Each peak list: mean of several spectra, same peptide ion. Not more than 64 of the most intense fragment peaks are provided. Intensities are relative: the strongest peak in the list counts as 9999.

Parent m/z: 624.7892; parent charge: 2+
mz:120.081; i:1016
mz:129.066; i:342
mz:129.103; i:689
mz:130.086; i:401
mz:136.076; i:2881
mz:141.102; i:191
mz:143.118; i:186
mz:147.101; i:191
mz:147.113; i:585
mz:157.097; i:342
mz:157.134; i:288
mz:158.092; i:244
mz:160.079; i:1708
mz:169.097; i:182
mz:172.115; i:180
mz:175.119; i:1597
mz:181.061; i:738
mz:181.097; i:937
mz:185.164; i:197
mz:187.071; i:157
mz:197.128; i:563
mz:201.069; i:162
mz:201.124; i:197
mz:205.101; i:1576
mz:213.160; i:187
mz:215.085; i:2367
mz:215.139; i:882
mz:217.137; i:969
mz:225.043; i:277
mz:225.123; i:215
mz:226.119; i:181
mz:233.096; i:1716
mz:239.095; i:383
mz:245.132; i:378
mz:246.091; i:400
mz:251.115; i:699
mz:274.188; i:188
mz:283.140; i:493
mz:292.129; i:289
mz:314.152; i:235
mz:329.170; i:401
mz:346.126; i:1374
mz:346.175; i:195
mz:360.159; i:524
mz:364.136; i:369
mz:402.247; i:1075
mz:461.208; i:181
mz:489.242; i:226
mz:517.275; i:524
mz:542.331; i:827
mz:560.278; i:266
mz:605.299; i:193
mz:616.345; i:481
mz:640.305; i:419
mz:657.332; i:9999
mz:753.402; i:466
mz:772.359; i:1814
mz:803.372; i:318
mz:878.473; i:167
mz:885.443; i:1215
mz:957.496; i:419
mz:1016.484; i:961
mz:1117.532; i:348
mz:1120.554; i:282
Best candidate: MTMLDPANAER
Probability correct: 0.99
Modifications: none; Elemental formula: C50H85N15O18S2; Theoretical neutral mass: 1247.5638 Da; Bonds covered: 8 of 10; Species: Escherichia coli; Stretches of unproven order: N8-E10
Fragment assignments:
175.119: y1
489.242: y4
560.278: y5
657.332: y6
329.170: y6++
772.359: y7
885.443: y8
1016.484: y9
1117.532: y10
233.096: b2
364.136: b3
158.092: y1-NH3
640.305: y6-NH3
215.085: b2-H2O
346.126: b3-H2O
205.101: a2
141.102: int PA-CO
169.097: int PA
217.137: int ML-CO
245.132: int ML
283.140: int PAN
346.175: int TML
360.159: int MLD
461.208: int TMLD

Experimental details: Source organism: Escherichia coli. Fragmentation | HCD.